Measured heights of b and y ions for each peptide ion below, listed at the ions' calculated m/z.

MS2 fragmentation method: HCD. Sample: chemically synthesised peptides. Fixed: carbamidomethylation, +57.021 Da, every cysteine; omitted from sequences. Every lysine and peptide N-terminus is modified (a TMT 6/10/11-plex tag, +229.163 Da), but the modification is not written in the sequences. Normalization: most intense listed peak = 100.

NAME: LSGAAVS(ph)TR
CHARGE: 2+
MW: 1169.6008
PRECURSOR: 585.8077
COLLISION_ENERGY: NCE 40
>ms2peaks
m=175.119 h=100 (y1)
m=276.167 h=47 (y2)
m=343.254 h=52 (b1)
m=487.308 h=23 (b3)
m=558.345 h=84 (b4)
m=629.382 h=99 (b5)
m=728.450 h=17 (b6)

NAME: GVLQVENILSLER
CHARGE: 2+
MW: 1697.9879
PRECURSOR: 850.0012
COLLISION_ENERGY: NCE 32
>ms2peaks
m=175.119 h=100 (y1)
m=287.192 h=25 (b1)
m=386.260 h=100 (b2)
m=499.344 h=50 (b3)
m=627.403 h=75 (b4)
m=726.471 h=50 (b5)
m=844.489 h=50 (y7)
m=855.514 h=50 (b6)
m=969.557 h=50 (b7)
m=973.531 h=25 (y8)
m=1072.600 h=25 (y9)
m=1082.641 h=25 (b8)
m=1195.725 h=25 (b9)
m=1200.658 h=50 (y10)
m=1313.742 h=50 (y11)

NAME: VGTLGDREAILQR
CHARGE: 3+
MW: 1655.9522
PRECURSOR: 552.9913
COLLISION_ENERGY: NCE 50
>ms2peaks
m=175.119 h=100 (y1)
m=303.178 h=12 (y2)
m=329.239 h=20 (b1)
m=386.260 h=31 (b2)
m=416.262 h=16 (y3)
m=464.774 h=13 (b7^2+)
m=487.308 h=43 (b3)
m=529.291 h=12 (y9^2+)
m=564.814 h=9 (b9^2+)
m=600.383 h=33 (y5)
m=621.356 h=2 (b10^2+)
m=657.413 h=9 (b5)
m=729.425 h=14 (y6)
m=772.440 h=19 (b6)
m=1057.584 h=4 (b8)
m=1170.659 h=2 (y10)

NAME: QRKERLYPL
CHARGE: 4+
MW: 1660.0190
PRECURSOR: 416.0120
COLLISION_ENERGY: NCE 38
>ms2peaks
m=132.102 h=2 (y1)
m=229.155 h=100 (y2)
m=257.669 h=8 (b2^2+)
m=291.201 h=3 (b3^3+)
m=334.215 h=24 (b4^3+)
m=358.229 h=10 (b1)
m=383.239 h=31 (y7^3+)
m=386.249 h=51 (b5^3+)
m=392.218 h=5 (y3)
m=423.943 h=24 (b6^3+)
m=478.298 h=22 (b7^3+)
m=500.819 h=15 (b4^2+)
m=505.302 h=3 (y4)
m=510.649 h=3 (b8^3+)
m=574.355 h=5 (y7^2+)
m=578.869 h=5 (b5^2+)
m=661.403 h=5 (y5)
m=790.446 h=3 (y6)

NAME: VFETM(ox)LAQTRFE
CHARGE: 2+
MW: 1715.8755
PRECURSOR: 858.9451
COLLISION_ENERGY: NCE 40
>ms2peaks
m=148.060 h=4 (y1)
m=295.129 h=17 (y2)
m=329.239 h=100 (b1)
m=451.230 h=19 (y3)
m=476.307 h=43 (b2)
m=552.278 h=11 (y4)
m=605.350 h=37 (b3)
m=680.336 h=8 (y5)
m=706.397 h=27 (b4)
m=751.373 h=12 (y6)
m=853.433 h=10 (b5)
m=864.457 h=14 (y7)
m=966.517 h=3 (b6)
m=1037.554 h=3 (b7)

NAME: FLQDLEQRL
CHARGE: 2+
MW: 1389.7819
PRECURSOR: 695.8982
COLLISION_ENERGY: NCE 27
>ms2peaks
m=288.203 h=2 (y2)
m=377.239 h=21 (b1)
m=416.262 h=75 (y3)
m=490.323 h=12 (b2)
m=545.304 h=4 (y4)
m=618.381 h=8 (b3)
m=630.351 h=38 (b8^2+)
m=658.388 h=100 (y5)
m=733.408 h=99 (b4)
m=773.415 h=7 (y6)
m=846.492 h=12 (b5)
m=901.474 h=9 (y7)
m=975.535 h=52 (b6)
m=1014.558 h=9 (y8)
m=1103.593 h=4 (b7)

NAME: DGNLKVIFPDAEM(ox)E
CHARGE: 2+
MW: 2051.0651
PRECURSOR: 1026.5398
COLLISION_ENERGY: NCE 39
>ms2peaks
m=148.060 h=7 (y1)
m=295.096 h=17 (y2)
m=345.197 h=25 (b1)
m=402.219 h=5 (b2)
m=516.262 h=23 (b3)
m=599.882 h=100 (b7^2+)
m=629.346 h=16 (b4)
m=673.416 h=52 (b8^2+)
m=707.255 h=8 (y6)
m=721.942 h=1 (b9^2+)
m=779.456 h=48 (b10^2+)
m=814.974 h=9 (b11^2+)
m=854.324 h=1 (y7)
m=879.496 h=8 (b12^2+)
m=986.604 h=31 (b5)
m=1085.672 h=21 (b6)
m=1198.756 h=14 (b7)
m=1345.824 h=6 (b8)
m=1557.904 h=1 (b10)